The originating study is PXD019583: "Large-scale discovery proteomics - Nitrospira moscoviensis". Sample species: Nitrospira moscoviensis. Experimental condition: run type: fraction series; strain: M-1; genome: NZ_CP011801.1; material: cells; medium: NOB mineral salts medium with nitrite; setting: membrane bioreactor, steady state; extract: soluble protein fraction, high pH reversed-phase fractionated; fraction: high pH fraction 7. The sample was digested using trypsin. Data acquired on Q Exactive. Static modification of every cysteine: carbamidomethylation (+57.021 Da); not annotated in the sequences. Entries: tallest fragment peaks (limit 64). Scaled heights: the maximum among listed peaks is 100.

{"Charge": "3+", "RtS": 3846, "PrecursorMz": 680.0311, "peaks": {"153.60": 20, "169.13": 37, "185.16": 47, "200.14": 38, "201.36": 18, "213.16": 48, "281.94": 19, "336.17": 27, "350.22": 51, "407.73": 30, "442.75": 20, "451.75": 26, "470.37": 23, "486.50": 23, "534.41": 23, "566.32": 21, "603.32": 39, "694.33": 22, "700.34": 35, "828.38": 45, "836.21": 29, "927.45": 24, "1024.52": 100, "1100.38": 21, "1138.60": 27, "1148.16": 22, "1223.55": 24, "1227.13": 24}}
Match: VLHVLDHSLPVQSGYAFR
How sure: 90%
Modified residues: none
Chemical formula: C94H144N26O25
Calculated mass: 2037.0796 Da
Precursor error: -4.0 ppm
Intensity explained: 35%
Cleavages seen: 5 of 17
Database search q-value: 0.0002
Observed mass: 2037.071 Da
Ions assigned: 700.34 = y6, 1024.52 = y9, 213.16 = b2, 350.22 = b3, 407.73 = b7^2, 185.16 = a2